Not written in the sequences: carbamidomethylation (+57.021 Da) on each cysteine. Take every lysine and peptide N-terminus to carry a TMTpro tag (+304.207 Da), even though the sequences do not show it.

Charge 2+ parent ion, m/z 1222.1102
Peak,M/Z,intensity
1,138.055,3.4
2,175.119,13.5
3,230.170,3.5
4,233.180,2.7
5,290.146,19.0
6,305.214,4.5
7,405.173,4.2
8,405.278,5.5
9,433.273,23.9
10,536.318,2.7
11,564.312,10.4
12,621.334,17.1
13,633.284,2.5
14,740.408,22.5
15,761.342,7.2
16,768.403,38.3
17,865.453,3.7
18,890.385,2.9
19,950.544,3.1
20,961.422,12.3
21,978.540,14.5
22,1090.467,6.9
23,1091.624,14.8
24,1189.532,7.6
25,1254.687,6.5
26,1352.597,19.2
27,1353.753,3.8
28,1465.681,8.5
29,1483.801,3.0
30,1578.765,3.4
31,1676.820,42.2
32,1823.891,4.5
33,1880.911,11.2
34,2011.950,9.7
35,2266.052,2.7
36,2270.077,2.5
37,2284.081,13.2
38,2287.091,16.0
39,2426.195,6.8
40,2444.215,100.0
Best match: QMGFPLIYVEAEQVEDDR (prob. 0.99)
Mods: only the fixed ones
Monoisotopic mass: 2442.2062 Da
Matched intensity: 56%
Neutral mass: 2442.206 Da
Stretches of unproven order: V14-E15
Labelled peaks:
m/z 175.119: y1
m/z 290.146: y2
m/z 405.173: y3
m/z 633.284: y5
m/z 761.342: y6
m/z 890.385: y7
m/z 961.422: y8
m/z 1090.467: y9
m/z 1189.532: y10
m/z 1352.597: y11
m/z 1465.681: y12
m/z 1578.765: y13
m/z 433.273: b1
m/z 564.312: b2
m/z 621.334: b3
m/z 768.403: b4
m/z 865.453: b5
m/z 978.540: b6
m/z 1091.624: b7
m/z 1254.687: b8
m/z 1353.753: b9
m/z 405.278: a1
m/z 536.318: a2
m/z 740.408: a4
m/z 950.544: a6
m/z 305.214: intact tag

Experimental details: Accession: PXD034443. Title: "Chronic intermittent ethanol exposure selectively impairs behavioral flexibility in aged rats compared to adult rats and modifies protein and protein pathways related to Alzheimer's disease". The sample material stems from Rattus norvegicus. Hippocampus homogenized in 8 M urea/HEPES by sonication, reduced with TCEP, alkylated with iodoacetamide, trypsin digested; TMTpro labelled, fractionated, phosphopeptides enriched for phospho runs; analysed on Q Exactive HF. Conditions of this sample: material: hippocampus; time: aged (70 weeks old at start); tmt mix: ethanol gavage and water gavage rats; fraction: 2. Digestion was done with trypsin. The peptides were measured on Q Exactive HF.